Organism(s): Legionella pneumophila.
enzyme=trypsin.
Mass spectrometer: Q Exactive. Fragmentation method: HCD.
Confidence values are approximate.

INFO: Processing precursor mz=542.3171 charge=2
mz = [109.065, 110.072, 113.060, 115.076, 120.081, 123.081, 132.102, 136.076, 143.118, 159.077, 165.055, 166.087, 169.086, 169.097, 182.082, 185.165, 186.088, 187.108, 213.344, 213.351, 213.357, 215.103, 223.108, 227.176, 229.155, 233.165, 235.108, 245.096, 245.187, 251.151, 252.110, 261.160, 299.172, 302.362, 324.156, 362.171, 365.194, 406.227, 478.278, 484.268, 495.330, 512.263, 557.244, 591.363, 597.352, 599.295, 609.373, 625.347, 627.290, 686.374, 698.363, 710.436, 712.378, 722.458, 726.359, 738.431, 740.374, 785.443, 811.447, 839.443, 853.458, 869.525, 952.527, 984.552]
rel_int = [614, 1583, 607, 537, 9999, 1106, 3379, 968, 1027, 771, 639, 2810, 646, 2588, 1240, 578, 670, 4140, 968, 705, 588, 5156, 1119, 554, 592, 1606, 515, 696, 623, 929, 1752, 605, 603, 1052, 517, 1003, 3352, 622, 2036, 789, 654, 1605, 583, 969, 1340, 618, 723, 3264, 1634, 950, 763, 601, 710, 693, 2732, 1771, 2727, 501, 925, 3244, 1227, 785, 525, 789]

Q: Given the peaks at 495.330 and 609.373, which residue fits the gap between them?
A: The spacing of 114.043 matches asparagine (N), whose residue mass is 114.043.

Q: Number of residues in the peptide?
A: Residue count: 9.

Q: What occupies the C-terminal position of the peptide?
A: L/I, that is, leucine or isoleucine.

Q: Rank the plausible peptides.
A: VDFINHLIL
Conf.: 99%

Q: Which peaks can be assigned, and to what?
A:
imm(H) 110.072
imm(F) 120.081
y_1 132.102
a_2 187.108
b_2 215.103
y_2-H2O 227.176
int(FI-CO) 233.165
y_2 245.187
int(HL) 251.151
int(NH) 252.110
int(FI) 261.160
b_3 362.171
int(INH) 365.194
int(INHL) 478.278
y_8-NH3++ 484.268
y_4 495.330
int(FINH) 512.263
y_5 609.373
a_6 698.363
y_6 722.458
b_6 726.359
a_7 811.447
b_7 839.443
y_7 869.525
b_8 952.527
y_8 984.552

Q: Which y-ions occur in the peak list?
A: y1, y2, y4, y5, y6, y7 and y8.

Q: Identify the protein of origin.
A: SPOR domain-containing protein (I8Y58_000456, A0AAN5KP18), residues 29 to 37 (other genes whose proteins hold it: 4).